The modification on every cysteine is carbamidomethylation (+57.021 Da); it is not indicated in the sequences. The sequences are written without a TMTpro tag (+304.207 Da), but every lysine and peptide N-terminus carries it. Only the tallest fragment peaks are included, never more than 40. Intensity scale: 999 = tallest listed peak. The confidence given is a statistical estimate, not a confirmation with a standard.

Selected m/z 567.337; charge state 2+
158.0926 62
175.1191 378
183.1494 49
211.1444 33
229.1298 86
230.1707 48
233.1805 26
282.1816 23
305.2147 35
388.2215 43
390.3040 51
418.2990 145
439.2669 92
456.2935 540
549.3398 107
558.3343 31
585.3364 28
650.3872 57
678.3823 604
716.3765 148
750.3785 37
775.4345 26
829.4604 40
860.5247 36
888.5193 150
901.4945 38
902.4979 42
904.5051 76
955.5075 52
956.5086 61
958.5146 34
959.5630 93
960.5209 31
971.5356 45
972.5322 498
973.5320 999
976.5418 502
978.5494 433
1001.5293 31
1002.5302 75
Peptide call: IMEPLAR, probability 99%
PTMs: only the fixed ones; Formula: C44[13C]7H89N11[15N]2O13S; Bonds covered: 6 of 6; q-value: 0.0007; From protein: Protein CEBPZOS (Cebpzos, Q8BTE5); Residues: 4-10; Species: Mus musculus; Order taken from the database: none
Assigned peaks: 158.0926: y1-NH3 | 175.1191: y1 | 183.1494: internal PL-CO | 211.1444: internal PL | 229.1298: y2-NH3 | 282.1816: internal PLA | 305.2147: tag ion | 390.3040: a1 | 418.2990: b1 | 439.2669: y4-NH3 | 456.2935: y4 | 549.3398: b2 | 558.3343: precursor-H2O++ | 585.3364: y5 | 650.3872: a3 | 678.3823: b3 | 716.3765: y6 | 775.4345: b4 | 860.5247: a5 | 888.5193: b5 | 959.5630: b6

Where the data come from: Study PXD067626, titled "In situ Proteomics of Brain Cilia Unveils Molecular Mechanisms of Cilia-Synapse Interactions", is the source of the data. The biological material was derived from Mus musculus. Conditions of this sample: extract: streptavidin-enriched biotinylated proteins; fraction: fraction 7. The sample was digested using trypsin. Dissociation method: HCD.